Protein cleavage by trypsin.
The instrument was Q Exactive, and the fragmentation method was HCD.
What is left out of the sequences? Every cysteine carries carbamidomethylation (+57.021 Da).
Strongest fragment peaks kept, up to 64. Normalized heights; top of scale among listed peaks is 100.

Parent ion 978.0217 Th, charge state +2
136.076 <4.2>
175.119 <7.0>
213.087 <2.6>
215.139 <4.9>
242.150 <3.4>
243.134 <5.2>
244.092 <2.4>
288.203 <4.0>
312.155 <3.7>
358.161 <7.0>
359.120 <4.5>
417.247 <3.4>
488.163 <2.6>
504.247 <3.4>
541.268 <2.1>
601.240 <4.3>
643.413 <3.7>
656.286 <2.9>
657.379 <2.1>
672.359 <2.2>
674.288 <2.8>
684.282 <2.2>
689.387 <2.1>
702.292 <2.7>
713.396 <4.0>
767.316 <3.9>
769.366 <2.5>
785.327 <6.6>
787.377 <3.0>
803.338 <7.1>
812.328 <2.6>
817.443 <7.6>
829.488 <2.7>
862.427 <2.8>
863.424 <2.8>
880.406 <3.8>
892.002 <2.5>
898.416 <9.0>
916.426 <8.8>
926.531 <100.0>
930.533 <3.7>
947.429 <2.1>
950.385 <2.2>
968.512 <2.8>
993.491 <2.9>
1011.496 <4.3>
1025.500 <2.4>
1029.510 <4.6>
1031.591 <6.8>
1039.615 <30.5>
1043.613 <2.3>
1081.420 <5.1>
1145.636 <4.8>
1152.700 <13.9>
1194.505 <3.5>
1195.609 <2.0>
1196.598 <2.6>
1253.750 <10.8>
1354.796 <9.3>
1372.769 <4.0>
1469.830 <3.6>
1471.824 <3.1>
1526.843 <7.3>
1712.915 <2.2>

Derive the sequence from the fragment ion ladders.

The 2+ precursor ion, m/z 978.0217, has neutral mass 1954.029 Da.

Start at 19.018 (water plus a proton) and follow the y series from the C-terminus:
y1 175.119: +156.101 = R
y2 288.203: +113.084 = L/I
y3 417.247: +129.044 = E
y5 643.413: +226.166 = tentatively L/I + L/I
y(n) 926.531: +283.118 = a gap (could be P + W, in either order)
y(n) 1039.615: +113.084 = L/I
y(n) 1152.700: +113.085 = L/I
y(n) 1253.750: +101.050 = T
y(n) 1354.796: +101.046 = T
y(n) 1469.830: +115.034 = D
y(n) 1526.843: +57.013 = G
y(n) 1712.915: +186.072 = a gap (could be W, or A + D, or E + G, in either order)
Gap from the last y ion to MH+: 242.12 = a gap (could be E + L/I, or K + N, or N + Q, in either order)

The b series is read from the N-terminus and starts from a proton (1.007):
b2 243.134: +242.127 = a gap (could be E + L/I, or K + N, in either order)
b3 358.161: +115.027 = D
b(n) 702.292: +344.131 = an open gap
b(n) 803.338: +101.046 = T
b(n) 916.426: +113.088 = L/I
b(n) 1029.510: +113.084 = L/I

Between the cleavages of b 358.161 and y 1526.843, by the precursor mass: 71.04 = A

That gives {242.127}DAGDTTLL{283.118}{226.166}ELR; these steps do not settle the rest. L = Leu or Ile.

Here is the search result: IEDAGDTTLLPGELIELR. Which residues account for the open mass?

- IE: calculated 242.127, observed 242.127
- PGE: calculated 283.117, observed 283.118
- LI: calculated 226.168, observed 226.166
Total: 1954.026 Da calculated, 1954.029 Da from the precursor.

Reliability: confident
Labelled peaks: y1+ (175.119); y2+ (288.203); y3+ (417.247); y5+ (643.413); y8+ (926.531); y9+ (1039.615); y10+ (1152.700); y11+ (1253.750); y12+ (1354.796); y13+ (1469.830); y14+ (1526.843); y16+ (1712.915); b2+ (243.134); b3+ (358.161); b7+ (702.292); b8+ (803.338); b9+ (916.426); b10+ (1029.510); b7-H2O+ (684.282); b8-H2O+ (785.327); b9-H2O+ (898.416); b10-H2O+ (1011.496); a2+ (215.139); internal DAG (244.092); internal DAGD (359.120)